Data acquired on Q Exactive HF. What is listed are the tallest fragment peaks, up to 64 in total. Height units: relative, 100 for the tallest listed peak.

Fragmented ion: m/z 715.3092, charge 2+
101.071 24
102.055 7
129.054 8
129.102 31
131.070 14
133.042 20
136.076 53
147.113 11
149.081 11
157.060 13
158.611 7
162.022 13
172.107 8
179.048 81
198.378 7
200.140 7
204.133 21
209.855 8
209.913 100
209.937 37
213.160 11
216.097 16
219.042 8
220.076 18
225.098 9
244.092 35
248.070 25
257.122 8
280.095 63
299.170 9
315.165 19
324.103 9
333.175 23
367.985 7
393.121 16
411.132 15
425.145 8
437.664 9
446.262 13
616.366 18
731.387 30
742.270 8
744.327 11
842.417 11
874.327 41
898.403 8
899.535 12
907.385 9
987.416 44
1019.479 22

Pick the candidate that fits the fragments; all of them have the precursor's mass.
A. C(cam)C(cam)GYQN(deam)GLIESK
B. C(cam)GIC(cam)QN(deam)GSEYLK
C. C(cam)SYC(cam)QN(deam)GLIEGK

Answer: C
Matched b and y ion counts: 1 for A, 1 for B and 9 for C.

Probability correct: 0.99
Matched peaks:
- immonium Q, 101.071
- immonium E, 102.055
- y1-H2O, 129.102
- a1, 133.042
- immonium Y, 136.076
- y1, 147.113
- y2, 204.133
- a2, 220.076
- b2, 248.070
- y3-H2O, 315.165
- y3, 333.175
- b3-H2O, 393.121
- b3, 411.132
- y4, 446.262
- y6, 616.366
- y7, 731.387
- y8-NH3, 842.417
- y9, 1019.479